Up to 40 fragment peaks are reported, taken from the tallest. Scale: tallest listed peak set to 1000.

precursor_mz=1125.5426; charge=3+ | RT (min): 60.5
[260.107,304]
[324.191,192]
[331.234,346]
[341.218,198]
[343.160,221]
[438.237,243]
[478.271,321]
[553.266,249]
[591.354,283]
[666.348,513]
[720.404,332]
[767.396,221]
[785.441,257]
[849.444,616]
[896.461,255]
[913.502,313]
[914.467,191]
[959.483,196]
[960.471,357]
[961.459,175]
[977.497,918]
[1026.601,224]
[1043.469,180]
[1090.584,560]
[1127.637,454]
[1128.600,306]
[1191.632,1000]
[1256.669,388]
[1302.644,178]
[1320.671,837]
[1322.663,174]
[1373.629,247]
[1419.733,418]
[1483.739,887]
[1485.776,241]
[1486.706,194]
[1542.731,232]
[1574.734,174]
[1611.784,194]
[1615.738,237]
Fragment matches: y(3) 331.234, y(4) 478.271, y(5) 591.354, y(6) 720.404, y(7) 849.444, y(8) 977.497, y(9) 1090.584, y(10) 1191.632, y(11) 1320.671, y(12) 1483.739, y(13) 1611.784, b(3) 341.218, y(7)-CH4SO 785.441, y(8)-CH4SO 913.502, y(8)-H2O 959.483, y(8)-NH3 960.471, y(10)-CH4SO 1127.637, y(11)-CH4SO 1256.669, y(12)-CH4SO 1419.733, b(3)-NH3 324.191, b(4)-H2O 438.237, b(5)-NH3 553.266, b(6)-NH3 666.348, b(7)-NH3 767.396, b(9)-NH3 1043.469, b(12)-NH3 1373.629, b(13)-NH3 1486.706, internal MQ 260.107, internal LDN 343.160
Match: QVLDNLTM(ox)EKSDLEMQYETLQEELM(ox)ALK - 0.90
PTMs: oxidation on M8 and oxidation on M25 | Calculated mass: 3373.5979 Da | Error: +2.4 ppm | Backbone bonds with an ion: 12 of 27 | Precursor neutral mass: 3373.606 Da

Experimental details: Sample conditions: organism: biofilm bacterial community (Sphingomonas, Caulobacter, Acidovorax); material: biofilm scraped from pool wall; setting: storage pool for radioactive materials in a nuclear facility. Digestion was done with trypsin. Tandem mass spectra were obtained on Q Exactive HF.